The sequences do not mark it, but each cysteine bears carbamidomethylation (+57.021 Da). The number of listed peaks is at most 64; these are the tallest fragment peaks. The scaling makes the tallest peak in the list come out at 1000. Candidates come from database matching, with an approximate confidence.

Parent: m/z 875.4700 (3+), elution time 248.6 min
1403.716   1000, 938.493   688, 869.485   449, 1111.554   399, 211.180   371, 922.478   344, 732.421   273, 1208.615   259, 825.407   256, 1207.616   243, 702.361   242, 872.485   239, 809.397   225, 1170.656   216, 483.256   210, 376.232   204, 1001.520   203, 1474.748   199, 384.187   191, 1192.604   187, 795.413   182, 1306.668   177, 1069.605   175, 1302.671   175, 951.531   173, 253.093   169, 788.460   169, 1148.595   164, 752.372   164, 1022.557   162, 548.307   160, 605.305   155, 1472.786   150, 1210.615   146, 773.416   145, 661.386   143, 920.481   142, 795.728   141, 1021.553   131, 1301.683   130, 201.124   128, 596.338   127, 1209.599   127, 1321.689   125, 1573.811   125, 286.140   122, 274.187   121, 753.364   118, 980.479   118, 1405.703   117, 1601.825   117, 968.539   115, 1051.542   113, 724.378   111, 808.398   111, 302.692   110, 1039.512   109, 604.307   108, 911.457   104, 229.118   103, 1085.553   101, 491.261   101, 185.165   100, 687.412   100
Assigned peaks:
* 274.187 = y2 +VR
* 773.416 = y6
* 872.485 = y7 +V
* 1001.520 = y8 +E
* 1148.595 = y9 +F
* 1306.668 = y11 +GT
* 1403.716 = y12 +P
* 702.361 = y12^2+
* 1474.748 = y13 +A
* 1573.811 = y14 +V
* 384.187 = b3 +[+42.0106]-INN
* 483.256 = b4 +V
* 596.338 = b5 +I
* 825.407 = b7 +DN
* 938.493 = b8 +L
* 920.481 = b8-18
Proposed peptide: [+42.0106]-INNVIDNLIVAPGTFEVQIEEVR [99%]
Modified residues: acetylation on the N-terminus | Formula: C117H190N30O38 | Theoretical neutral mass: 2623.3857 Da | Precursor error: +0.9 ppm | Matched intensity: 34% | Bonds covered: 14 of 22 | Observed mass: 2623.388 Da

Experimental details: The sample was obtained from Homo sapiens. Recorded for this sample: strain: OVISE; material: cultured cells; genotype: ARID1A mutant with tet-inducible wild-type ARID1A; treatment: doxycycline (ARID1A induction); dose: 1 µg/ml; time: 96 h; medium: RPMI 1640 with 10% fetal calf serum. The protease used was trypsin. For these spectra the fragmentation method was HCD.